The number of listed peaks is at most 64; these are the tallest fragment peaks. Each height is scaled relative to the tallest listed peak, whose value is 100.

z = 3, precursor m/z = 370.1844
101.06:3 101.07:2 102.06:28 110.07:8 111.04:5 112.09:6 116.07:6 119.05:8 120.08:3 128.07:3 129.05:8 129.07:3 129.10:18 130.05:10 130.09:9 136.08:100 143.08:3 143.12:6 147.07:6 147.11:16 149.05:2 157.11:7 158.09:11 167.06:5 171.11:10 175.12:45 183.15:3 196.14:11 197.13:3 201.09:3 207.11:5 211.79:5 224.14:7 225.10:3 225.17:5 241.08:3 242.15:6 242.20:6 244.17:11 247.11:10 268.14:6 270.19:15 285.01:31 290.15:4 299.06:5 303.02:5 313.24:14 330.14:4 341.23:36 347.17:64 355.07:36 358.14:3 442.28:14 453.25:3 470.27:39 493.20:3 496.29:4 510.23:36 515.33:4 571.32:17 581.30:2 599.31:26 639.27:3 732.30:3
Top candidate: RLAEEYGDR
ID confidence: firm
Modified residues: none; Monoisotopic mass: 1107.5309 Da; Mass error: +0.4 ppm; Explained intensity: 63%; Bond coverage: 7 of 8; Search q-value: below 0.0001; Residues the ladder does not order: R1-L2
Peaks accounted for:
Imm-E 102.06
Imm-R-17 112.09
Imm-Y 136.08
y1-18 157.11
y1-17 158.09
y1 175.12
int. AE 201.09
a2 242.20
y4-17^2+ 247.11
b2 270.19
y2 290.15
a3 313.24
y3-17 330.14
b3 341.23
y3 347.17
a4 442.28
b4-17 453.25
b4 470.27
y4-17 493.20
y4 510.23
a5 571.32
b5-18 581.30
b5 599.31
y5 639.27

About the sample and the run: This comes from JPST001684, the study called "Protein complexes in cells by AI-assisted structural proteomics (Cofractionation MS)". Source organism: Bacillus subtilis subsp. subtilis str. 168. Sample details: strain: 168. The enzyme used for digestion was trypsin. Recorded on Q Exactive.